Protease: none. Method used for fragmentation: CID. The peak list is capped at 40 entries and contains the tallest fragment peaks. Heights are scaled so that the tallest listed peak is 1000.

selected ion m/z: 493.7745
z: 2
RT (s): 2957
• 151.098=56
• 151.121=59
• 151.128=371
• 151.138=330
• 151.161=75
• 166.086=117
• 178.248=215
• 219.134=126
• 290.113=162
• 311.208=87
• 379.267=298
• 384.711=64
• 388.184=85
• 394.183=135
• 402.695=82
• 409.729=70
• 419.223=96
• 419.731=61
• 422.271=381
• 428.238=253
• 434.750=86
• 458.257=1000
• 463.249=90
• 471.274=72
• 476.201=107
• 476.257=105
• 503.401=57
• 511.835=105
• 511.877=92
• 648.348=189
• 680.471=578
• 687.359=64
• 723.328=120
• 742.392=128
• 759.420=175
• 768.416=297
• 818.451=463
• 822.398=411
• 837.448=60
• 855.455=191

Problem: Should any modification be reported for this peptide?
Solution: No, none.

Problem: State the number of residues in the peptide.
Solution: 9 residues.

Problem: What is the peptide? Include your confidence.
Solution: APGIRSWSL (secure, 99%)

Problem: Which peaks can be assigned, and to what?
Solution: y2 (219.134), b7++ (384.711), y7++ (409.729), b8-H2O++ (419.223), y8++ (458.257), y5 (648.348), b7 (768.416), y7 (818.451), b8 (855.455)

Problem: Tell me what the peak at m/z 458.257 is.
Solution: m/z 458.257: y8++, the last 8 residues (PGIRSWSL), charge 2+.